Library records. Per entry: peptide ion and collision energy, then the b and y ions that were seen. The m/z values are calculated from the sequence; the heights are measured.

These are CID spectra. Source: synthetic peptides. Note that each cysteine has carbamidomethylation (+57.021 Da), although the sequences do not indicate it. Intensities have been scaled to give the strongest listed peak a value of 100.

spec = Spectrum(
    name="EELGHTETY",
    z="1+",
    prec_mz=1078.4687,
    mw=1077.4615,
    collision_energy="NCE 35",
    MZ=[372.177,429.198,513.219,566.257,650.278,667.305,707.299,796.347,820.384,897.395,949.426],
    intensity=[1,1,3,56,33,54,36,88,75,100,7],
    annotation=["b3","b4","y4","b5","y5","b6","y6","b7","y7","b8","y8"]
)

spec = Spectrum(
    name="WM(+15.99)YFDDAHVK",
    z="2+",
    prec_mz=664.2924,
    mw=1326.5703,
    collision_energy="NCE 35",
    MZ=[246.181,334.122,342.669,383.240,416.203,454.277,497.185,541.705,569.304,571.253,591.240,644.254,684.331,759.281,831.400,874.308,945.345,994.463,1082.404,1141.498,1181.472],
    intensity=[3,21,1,3,1,12,11,2,10,6,4,4,11,4,26,6,2,100,6,4,7],
    annotation=["y2","b2","y6^2+","y3","y7^2+","y4","b3","b8^2+","y5","y9^2+","b9^2+","b4","y6","b5","y7","b6","b7","y8","b8","y9","b9"]
)

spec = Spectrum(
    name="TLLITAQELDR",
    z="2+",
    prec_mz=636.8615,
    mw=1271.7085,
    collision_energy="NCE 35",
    MZ=[215.139,290.146,328.223,366.188,403.230,416.712,441.307,473.254,529.796,532.273,542.355,586.338,613.392,660.331,731.368,741.451,832.416,870.493,945.500,983.577,1058.584,1098.604],
    intensity=[21,13,40,1,8,1,31,2,34,19,14,3,16,26,35,9,100,7,54,17,39,6],
    annotation=["b2","y2","b3","y6^2+","y3","y7^2+","b4","y8^2+","y9^2+","y4","b5","y10^2+","b6","y5","y6","b7","y7","b8","y8","b9","y9","b10"]
)

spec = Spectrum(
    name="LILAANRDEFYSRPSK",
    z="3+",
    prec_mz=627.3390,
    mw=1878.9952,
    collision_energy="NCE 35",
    MZ=[227.175,234.145,244.153,331.198,340.259,369.201,411.297,434.256,442.735,482.334,487.299,507.256,572.311,574.331,596.377,697.359,699.842,735.360,737.394,752.478,770.879,775.410,823.936,827.421,867.452,867.505,883.963,884.462,996.547,1013.505,1128.532,1143.616,1284.633],
    intensity=[6,1,1,1,4,3,1,1,3,2,1,4,2,4,2,1,3,14,4,1,28,2,1,100,8,8,2,5,2,1,1,1,1],
    annotation=["b2","y2","y4^2+","y3","b3","y6^2+","b4","b8^2+","y7^2+","b5","y4","y8^2+","b10^2+","y5","b6","b12^2+","y11^2+","y12^2+","y6","b7","y13^2+","b13^2+","b14^2+","y14^2+","b15^2+","b8","y15^2+","y7","b9","y8","y9","b10","y10"]
)

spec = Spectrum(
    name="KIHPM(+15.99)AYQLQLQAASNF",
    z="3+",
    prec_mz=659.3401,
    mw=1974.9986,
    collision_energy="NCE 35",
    MZ=[242.186,280.129,312.170,367.161,379.245,429.221,438.198,476.298,493.250,509.235,549.792,613.821,623.333,637.294,670.363,694.370,734.392,750.378,769.911,805.430,848.946,878.437,905.967,924.459,985.492,991.521,1098.576,1119.579,1282.643],
    intensity=[1,3,1,3,2,3,1,2,13,3,7,9,3,15,8,1,12,6,13,31,25,3,100,10,1,4,1,1,1],
    annotation=["b2","y2","b5^2+","y3","b3","b7^2+","y4","b4","b8^2+","y5","b9^2+","b10^2+","b5","y6","b11^2+","b6","b12^2+","y7","b13^2+","b14^2+","b15^2+","y8","b16^2+","y16^2+","b8","y9","b9","y10","y11"]
)

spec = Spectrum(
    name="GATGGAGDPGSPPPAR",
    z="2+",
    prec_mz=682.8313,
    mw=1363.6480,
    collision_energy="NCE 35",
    MZ=[230.114,246.156,287.135,343.209,344.156,389.714,415.194,440.262,447.227,472.215,511.257,537.314,539.767,568.278,587.242,618.802,624.346,654.321,684.295,741.316,778.421,828.348,893.448,925.401,950.469,1021.506,1022.454,1078.528,1119.506,1135.549,1190.544,1236.597],
    intensity=[1,1,1,2,1,1,4,7,1,1,1,100,3,4,31,11,5,1,1,4,76,70,7,3,18,4,3,2,1,1,3,1],
    annotation=["b3","y2","b4","y3","b5","y8^2+","b6","y4","y9^2+","b7","y11^2+","y5","y12^2+","y13^2+","b8","y14^2+","y6","y15^2+","b9","b10","y8","b11","y9","b12","y10","y11","b13","y12","b14","y13","b15","y14"]
)

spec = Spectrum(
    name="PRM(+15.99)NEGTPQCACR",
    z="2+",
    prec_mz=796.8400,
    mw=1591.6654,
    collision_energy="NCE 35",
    MZ=[254.161,335.150,396.168,401.197,406.187,515.240,566.217,594.250,596.745,629.769,644.282,670.263,694.276,701.304,709.784,791.329,802.351,892.376,899.404,949.398,1027.463,1078.440,1187.493,1192.483,1258.530,1339.519,1418.561,1495.620],
    intensity=[13,2,1,3,4,4,7,1,1,1,44,2,6,7,1,32,1,7,1,100,5,10,2,9,8,12,2,1],
    annotation=["b2","y2","y6^2+","b3","y3","b4","y4","b10^2+","y10^2+","b11^2+","b5","y11^2+","y5","b6","b12^2+","y6","b7","y7","b8","y8","b9","y9","b10","y10","b11","y11","b12","y12"]
)

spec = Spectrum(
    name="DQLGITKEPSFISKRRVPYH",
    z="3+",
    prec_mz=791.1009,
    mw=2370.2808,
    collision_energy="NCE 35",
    MZ=[244.093,258.134,319.140,336.185,357.177,414.198,414.235,416.193,443.237,478.283,515.261,521.799,527.282,535.280,578.341,628.330,665.356,671.362,695.391,743.917,756.425,808.439,827.464,872.486,885.468,923.010,929.021,955.558,978.555,979.552,982.520,1008.063,1042.590,1064.605,1069.552,1108.613,1128.634,1155.675,1216.621,1302.743,1329.705,1389.775,1416.737,1486.828,1544.832,1615.870],
    intensity=[5,1,1,1,3,5,5,2,1,1,1,1,4,1,1,3,2,2,3,46,8,23,1,32,6,100,3,1,2,23,2,83,1,29,1,2,1,1,1,1,1,1,1,1,1,1],
    annotation=["b2","y4^2+","y2","y5^2+","b3","b4","y6^2+","y3","b8^2+","y7^2+","y4","y8^2+","b5","b10^2+","y9^2+","b6","b12^2+","y5","y11^2+","y12^2+","b7","y13^2+","y6","y14^2+","b8","y15^2+","b16^2+","y7","b17^2+","y16^2+","b9","y17^2+","y8","y18^2+","b10","b19^2+","y19^2+","y9","b11","y10","b12","y11","b13","y12","b14","y13"]
)

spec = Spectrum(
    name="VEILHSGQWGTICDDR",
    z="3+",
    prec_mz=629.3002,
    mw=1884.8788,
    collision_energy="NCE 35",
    MZ=[175.119,203.090,229.118,283.105,290.146,339.647,340.192,342.202,368.703,390.171,405.173,418.682,432.732,455.286,511.722,525.772,554.283,565.203,592.345,604.807,647.778,661.349,678.288,679.377,716.307,736.399,741.364,772.849,779.335,798.877,829.391,836.357,856.391,864.457,1022.436,1050.537,1107.558,1208.606,1321.690],
    intensity=[1,1,23,3,36,11,5,8,2,10,17,10,11,6,43,47,25,100,9,59,12,43,32,13,5,3,12,4,21,15,53,29,7,41,5,15,6,6,1],
    annotation=["y1","y3^2+","b2","y4^2+","y2","y5^2+","b6^2+","b3","b7^2+","y6^2+","y3","y7^2+","b8^2+","b4","y8^2+","b9^2+","b10^2+","y4","b5","b11^2+","y11^2+","b12^2+","y5","b6","y12^2+","b7","b13^2+","y13^2+","y6","b14^2+","y14^2+","y7","b15^2+","b8","y8","b9","b10","b11","b12"]
)

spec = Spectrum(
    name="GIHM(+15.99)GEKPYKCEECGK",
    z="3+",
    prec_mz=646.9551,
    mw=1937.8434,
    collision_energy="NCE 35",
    MZ=[204.134,247.107,308.172,311.629,364.165,385.187,391.644,433.713,455.207,493.208,512.229,515.245,537.223,579.292,585.750,622.250,641.271,649.797,659.308,723.829,742.829,769.366,782.281,788.350,816.347,866.419,868.365,884.876,896.876,910.376,1029.482,1073.439,1157.577,1170.492],
    intensity=[1,2,28,1,21,3,11,7,16,14,10,10,5,36,48,20,31,3,3,6,100,13,56,36,95,4,9,46,18,15,6,6,2,7],
    annotation=["y2","y4^2+","b3","y5^2+","y3","b7^2+","y6^2+","b8^2+","b4","y4","b5","b9^2+","y8^2+","b10^2+","y9^2+","y5","b6","y10^2+","b11^2+","b12^2+","y12^2+","b7","y6","b13^2+","y13^2+","b8","b14^2+","y14^2+","b15^2+","y7","b9","y8","b10","y9"]
)

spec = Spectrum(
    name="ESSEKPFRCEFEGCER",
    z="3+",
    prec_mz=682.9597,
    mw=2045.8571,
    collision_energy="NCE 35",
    MZ=[217.082,261.110,281.129,304.114,304.162,329.656,399.166,403.190,433.157,463.687,464.192,481.241,521.214,543.703,561.251,561.256,621.753,625.777,650.256,658.304,695.287,699.311,743.814,763.833,792.343,797.325,805.373,807.861,872.359,872.383,915.898,926.367,936.880,959.415,961.474,1086.398,1121.504,1397.615,1614.715],
    intensity=[1,1,1,1,1,1,1,1,1,1,1,1,8,2,1,1,4,2,7,1,3,1,100,2,1,6,1,18,6,6,9,1,3,1,1,2,1,1,1],
    annotation=["b2","y4^2+","b5^2+","b3","y2","b6^2+","y6^2+","b7^2+","b4","y7^2+","y3","b8^2+","y4","y8^2+","b5","b9^2+","y9^2+","b10^2+","y5","b6","y10^2+","b11^2+","y11^2+","b12^2+","b13^2+","y6","b7","y12^2+","b14^2+","y13^2+","y14^2+","y7","b15^2+","y15^2+","b8","y8","b9","b11","y12"]
)